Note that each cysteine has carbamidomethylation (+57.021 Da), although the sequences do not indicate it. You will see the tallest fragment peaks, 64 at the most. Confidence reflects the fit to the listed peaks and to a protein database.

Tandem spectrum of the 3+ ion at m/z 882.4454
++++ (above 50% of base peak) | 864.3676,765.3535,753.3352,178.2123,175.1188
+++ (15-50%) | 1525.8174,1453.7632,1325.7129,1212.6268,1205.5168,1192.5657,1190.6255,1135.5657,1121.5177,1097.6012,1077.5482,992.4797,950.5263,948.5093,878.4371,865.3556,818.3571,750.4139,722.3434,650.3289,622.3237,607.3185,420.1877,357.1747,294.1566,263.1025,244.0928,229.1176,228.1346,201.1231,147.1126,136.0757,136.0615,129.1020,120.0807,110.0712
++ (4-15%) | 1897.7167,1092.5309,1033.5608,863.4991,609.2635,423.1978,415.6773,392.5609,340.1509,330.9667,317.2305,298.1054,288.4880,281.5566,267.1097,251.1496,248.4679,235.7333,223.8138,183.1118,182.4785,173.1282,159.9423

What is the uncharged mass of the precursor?
Applying (m/z − 1.00728) × 3 yields 2644.314 Da.

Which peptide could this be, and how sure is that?
(ac)-IHEN(deam)LDLNEAQIDFSIKFEQAK (prob. 0.99)

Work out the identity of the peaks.
- y1, 147.1126
- y5, 622.3237
- y6, 750.4139
- y7, 863.4991
- y8, 950.5263
- y9, 1097.6012
- y10, 1212.6268
- y11, 1325.7129
- y12, 1453.7632
- b5, 650.3289
- b6, 765.3535
- b7, 878.4371
- b8, 992.4797
- b9, 1121.5177
- b10, 1192.5657
- y1-H2O, 129.1020
- y2-NH3, 201.1231
- y4-H2O^2, 229.1176
- b18-NH3^2, 1077.5482
- internal LNE, 357.1747
- imm(H), 110.0712
- imm(F), 120.0807

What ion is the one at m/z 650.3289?
The peak at m/z 650.3289 is assigned to b5, which represents the first 5 residues (IHENL), charge 1+.

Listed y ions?
y1, y5, y6, y7, y8, y9, y10, y11 and y12.

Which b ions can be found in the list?
b5, b6, b7, b8, b9 and b10.